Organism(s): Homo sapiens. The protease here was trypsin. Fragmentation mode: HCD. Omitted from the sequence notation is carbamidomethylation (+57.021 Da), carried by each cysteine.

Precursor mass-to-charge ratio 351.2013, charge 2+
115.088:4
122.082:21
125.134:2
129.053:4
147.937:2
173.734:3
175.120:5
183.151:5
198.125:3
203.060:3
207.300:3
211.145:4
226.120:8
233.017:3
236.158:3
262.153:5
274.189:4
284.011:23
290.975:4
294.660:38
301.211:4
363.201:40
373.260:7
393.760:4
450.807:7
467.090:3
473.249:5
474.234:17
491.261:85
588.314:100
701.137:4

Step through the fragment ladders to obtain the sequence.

The 2+ precursor ion, m/z 351.2013, has neutral mass 700.388 Da.

y ladder as read from the C-terminus, with water plus a proton (19.018) as the base:
y1 175.120: +156.102 = R
y2 262.153: +87.033 = S
y3 363.201: +101.048 = T
y4 491.261: +128.060 = Q
y5 588.314: +97.053 = P
From the final y ion to the whole peptide (MH+): 113.08 = L/I

For the matched peptide, IPQTSR, the calculated mass is 700.387 Da. The mass differences alone cannot distinguish L from I.

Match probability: 0.99
What each peak is: y1 (175.120); y2 (262.153); y3 (363.201); y4 (491.261); y5 (588.314); y5²⁺ (294.660); b2 (211.145); y4-H2O (473.249); y4-NH3 (474.234); a2 (183.151); internal-PQ-CO (198.125); internal-PQ (226.120)